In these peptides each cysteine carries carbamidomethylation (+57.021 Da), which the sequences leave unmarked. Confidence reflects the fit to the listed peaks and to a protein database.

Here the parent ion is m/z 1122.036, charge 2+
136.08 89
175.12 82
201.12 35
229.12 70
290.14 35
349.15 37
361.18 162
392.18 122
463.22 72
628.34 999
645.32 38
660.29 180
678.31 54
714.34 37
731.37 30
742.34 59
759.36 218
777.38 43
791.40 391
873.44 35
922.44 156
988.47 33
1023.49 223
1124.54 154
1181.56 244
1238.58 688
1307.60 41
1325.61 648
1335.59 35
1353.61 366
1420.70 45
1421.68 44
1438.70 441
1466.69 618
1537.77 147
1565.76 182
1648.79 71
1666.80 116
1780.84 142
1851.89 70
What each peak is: nothing assigned
Best match: unassigned
Measured neutral mass: 2242.057 Da

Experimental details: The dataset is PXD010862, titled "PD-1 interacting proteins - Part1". Sample: Mus musculus. Recorded for this sample: material: CD4+ effector T cells; extract: Strep-Tactin affinity purification of PD-1 complexes. enzyme=trypsin. The data come from Orbitrap Fusion Lumos. The peak lists were processed by MaxQuant, which moves fragments of known charge to their 1+ m/z.